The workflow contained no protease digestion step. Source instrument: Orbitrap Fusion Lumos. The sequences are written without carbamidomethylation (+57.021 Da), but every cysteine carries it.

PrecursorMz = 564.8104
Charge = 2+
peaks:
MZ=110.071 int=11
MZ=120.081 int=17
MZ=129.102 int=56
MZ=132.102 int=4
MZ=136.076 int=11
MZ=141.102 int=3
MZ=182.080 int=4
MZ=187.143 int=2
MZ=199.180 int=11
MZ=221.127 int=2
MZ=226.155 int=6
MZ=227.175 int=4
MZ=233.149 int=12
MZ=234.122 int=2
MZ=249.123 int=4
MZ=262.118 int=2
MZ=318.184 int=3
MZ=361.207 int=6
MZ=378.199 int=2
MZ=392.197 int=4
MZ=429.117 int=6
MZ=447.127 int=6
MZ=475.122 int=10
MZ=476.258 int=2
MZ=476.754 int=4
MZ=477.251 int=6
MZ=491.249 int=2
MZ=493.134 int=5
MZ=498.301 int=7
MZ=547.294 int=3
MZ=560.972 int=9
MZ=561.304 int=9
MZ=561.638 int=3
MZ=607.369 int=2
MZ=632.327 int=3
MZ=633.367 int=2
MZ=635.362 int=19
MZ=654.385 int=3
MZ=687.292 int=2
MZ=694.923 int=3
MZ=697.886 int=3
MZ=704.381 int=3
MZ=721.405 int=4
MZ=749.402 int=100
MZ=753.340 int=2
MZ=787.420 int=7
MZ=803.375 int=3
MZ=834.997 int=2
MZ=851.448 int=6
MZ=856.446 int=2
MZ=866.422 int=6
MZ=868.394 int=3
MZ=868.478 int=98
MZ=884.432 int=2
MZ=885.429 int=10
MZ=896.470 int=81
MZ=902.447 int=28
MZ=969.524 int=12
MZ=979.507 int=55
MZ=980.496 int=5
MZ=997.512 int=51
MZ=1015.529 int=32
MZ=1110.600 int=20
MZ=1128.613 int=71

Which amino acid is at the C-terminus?
The residue is leucine or isoleucine (L/I).

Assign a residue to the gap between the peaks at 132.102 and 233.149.
A difference of 101.047 is observed; it matches threonine (T), residue mass 101.048.

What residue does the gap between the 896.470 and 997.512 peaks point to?
The spacing comes out at 101.042. That corresponds to threonine (T), residue mass 101.048.

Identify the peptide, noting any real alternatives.
1) LLDRHNFTI (prob. 0.99)

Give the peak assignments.
110.071 [imm H], 120.081 [imm F], 132.102 [y1], 199.180 [a2], 221.127 [int(FT-CO)], 227.175 [b2], 233.149 [y2], 234.122 [int(NF-CO)], 249.123 [int(FT)], 262.118 [int(NF)], 318.184 [b5++], 498.301 [b4], 607.369 [a5], 635.362 [b5], 721.405 [a6], 749.402 [b6], 787.420 [y6], 868.478 [a7], 884.432 [y7-H2O], 885.429 [y7-NH3], 896.470 [b7], 902.447 [y7], 969.524 [a8], 979.507 [b8-H2O], 980.496 [b8-NH3], 997.512 [b8], 1015.529 [y8], 1128.613 [parent]

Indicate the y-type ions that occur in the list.
y1, y2, y6, y7 and y8.

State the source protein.
Calcium-binding protein 39 (CAB39, Q9Y376, Homo sapiens), residues 237 to 245.

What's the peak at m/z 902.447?
The identity of the m/z 902.447 peak is y7: the last 7 residues (DRHNFTI), charge 1+.

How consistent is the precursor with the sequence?
m/z (calc) = 564.8116; error = -2.2 ppm.